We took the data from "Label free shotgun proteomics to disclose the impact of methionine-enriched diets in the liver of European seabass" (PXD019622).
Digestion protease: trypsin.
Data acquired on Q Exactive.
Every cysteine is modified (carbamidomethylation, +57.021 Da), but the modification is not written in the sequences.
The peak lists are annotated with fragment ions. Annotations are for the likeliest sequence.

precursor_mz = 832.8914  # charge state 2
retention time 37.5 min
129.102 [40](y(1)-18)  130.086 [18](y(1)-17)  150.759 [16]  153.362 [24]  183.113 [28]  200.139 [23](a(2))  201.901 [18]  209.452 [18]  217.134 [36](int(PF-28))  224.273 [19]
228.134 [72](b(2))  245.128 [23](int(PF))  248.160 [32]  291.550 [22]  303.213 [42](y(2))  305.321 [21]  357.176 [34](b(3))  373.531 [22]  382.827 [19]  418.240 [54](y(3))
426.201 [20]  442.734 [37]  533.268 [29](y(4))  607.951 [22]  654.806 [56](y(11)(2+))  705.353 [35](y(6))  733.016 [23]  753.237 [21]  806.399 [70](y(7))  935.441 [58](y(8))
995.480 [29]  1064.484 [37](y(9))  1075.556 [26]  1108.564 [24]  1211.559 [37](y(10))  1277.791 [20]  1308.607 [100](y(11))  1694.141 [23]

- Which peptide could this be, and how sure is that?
  LNEPFEETTADDRK
Chance of being right: 0.99

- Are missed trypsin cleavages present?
  The count is 1, after R13.

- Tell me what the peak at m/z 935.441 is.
  m/z 935.441 is identified as y(8), representing the last 8 residues (ETTADDRK), charge 1+.

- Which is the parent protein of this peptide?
  Cellular retinoic acid-binding protein 1 (A0A8C4HPY6), residues 142 to 155.